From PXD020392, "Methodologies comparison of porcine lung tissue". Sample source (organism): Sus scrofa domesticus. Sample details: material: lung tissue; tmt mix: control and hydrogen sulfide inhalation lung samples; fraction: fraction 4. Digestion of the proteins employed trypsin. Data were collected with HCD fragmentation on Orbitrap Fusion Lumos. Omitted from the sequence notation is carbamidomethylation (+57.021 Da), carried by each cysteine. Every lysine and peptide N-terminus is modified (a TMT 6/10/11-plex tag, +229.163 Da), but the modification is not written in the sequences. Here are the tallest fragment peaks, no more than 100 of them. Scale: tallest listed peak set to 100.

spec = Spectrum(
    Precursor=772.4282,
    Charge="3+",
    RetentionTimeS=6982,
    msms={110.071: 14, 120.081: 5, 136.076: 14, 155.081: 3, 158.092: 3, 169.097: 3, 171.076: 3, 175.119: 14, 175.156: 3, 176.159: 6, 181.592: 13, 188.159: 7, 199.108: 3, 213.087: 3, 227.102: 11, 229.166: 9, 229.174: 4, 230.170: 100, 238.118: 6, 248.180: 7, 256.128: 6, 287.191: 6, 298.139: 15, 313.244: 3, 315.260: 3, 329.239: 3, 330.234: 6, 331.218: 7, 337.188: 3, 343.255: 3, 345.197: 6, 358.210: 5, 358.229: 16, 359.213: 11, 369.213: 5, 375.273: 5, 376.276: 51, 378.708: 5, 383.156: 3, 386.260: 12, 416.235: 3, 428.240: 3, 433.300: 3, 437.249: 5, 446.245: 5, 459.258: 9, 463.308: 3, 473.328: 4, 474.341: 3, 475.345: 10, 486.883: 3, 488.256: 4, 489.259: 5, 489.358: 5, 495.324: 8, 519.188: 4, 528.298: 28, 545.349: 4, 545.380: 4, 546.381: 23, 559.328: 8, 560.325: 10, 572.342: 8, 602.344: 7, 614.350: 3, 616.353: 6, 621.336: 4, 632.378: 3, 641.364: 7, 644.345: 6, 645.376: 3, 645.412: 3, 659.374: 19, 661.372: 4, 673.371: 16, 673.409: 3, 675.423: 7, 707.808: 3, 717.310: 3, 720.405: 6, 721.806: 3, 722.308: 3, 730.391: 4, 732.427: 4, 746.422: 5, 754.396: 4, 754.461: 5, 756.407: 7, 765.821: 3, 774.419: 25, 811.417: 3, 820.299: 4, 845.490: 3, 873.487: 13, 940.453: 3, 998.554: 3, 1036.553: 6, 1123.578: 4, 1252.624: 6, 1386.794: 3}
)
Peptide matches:
1. ESLNTVYSEVHKPASVP - 0.99
Modified residues: only the fixed ones; Elemental formula: C98[13C]8H169N23[15N]2O32; Calculated mass: 2314.2575 Da; Mass error: +2.3 ppm; Intensity explained: 32%; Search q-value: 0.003; Observed mass: 2314.263 Da; Specificity: one end was not made by the enzyme; Residues whose order the peaks leave open: V10-P17
Labelled peaks: 110.071 (imm. H), 136.076 (imm. Y), 230.170 (tag ion), 331.218 (a1), 359.213 (b1), 446.245 (b2), 559.328 (b3), 645.376 (a4), 673.371 (b4), 746.422 (a5), 756.407 (b5-H2O), 774.419 (b5), 845.490 (a6), 873.487 (b6), 998.554 (b14-H2O²⁺), 1036.553 (b7), 1123.578 (b8), 1252.624 (b9)